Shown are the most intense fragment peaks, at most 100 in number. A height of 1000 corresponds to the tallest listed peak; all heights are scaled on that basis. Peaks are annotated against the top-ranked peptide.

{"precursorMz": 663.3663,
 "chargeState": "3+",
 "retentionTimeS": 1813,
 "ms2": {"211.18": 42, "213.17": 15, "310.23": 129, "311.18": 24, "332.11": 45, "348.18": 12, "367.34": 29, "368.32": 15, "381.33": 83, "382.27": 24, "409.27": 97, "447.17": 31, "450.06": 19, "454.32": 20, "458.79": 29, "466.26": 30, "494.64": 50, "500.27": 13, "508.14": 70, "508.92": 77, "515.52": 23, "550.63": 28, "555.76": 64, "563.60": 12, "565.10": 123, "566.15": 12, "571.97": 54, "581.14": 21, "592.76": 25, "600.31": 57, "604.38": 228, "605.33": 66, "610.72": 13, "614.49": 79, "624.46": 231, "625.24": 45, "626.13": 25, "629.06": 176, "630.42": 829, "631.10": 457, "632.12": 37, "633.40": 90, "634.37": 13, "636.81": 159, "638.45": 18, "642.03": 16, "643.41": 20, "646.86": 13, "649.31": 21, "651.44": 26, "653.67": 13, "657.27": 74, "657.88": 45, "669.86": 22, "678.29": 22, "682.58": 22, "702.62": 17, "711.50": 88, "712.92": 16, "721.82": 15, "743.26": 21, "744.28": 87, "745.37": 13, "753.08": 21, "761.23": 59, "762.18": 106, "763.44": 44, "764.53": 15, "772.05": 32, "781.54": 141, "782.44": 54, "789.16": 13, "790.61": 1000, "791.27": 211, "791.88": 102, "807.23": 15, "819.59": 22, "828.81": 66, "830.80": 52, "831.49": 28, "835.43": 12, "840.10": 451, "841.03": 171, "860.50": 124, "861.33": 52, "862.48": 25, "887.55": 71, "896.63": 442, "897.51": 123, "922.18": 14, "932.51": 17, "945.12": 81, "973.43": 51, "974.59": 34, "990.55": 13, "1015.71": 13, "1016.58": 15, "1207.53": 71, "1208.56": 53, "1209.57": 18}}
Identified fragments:
mz,ion
447.17,y5
633.40,y7 +GE
860.50,y9 +VQ
604.38,y12²⁺ +PHL
711.50,y14²⁺ +TI
762.18,y15²⁺ +T
790.61,y16²⁺ +G
840.10,y17²⁺ +V
896.63,y18²⁺ +L
945.12,y19²⁺ +P
630.42,y19³⁺
310.23,b3 +VPL
409.27,b4 +V
466.26,b5 +G
781.54,b8 +TTI
565.10,b11²⁺ +PHL
614.49,b12²⁺ +V
744.28,y8-NH3
381.33,a4 or y8²⁺
634.37,y7 iso1
745.37,y8-NH3 iso1
782.44,b8 iso1
861.33,y9 iso1
Call: VPLVGTTIPHLVQGEDGAGK
Match probability: 0.99
Chemical formula: C88H146N24O28 | Precursor mass error: +1.6 ppm | Intensity explained: 54% | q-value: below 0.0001 | Observed mass: 1987.077 Da

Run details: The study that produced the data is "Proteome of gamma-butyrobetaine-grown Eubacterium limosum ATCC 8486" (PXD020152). Source organism: Eubacterium limosum. Conditions of this sample: strain: ATCC 8486; genome: CP019962.1; material: cells; treatment: gamma-butyrobetaine as growth substrate; dose: 50 mM; medium: defined anaerobic low salt medium. Peptides were produced with trypsin as the protease. Measurements were performed with Orbitrap Fusion as the instrument. MS2 resolution: low (0.5 m/z tolerance).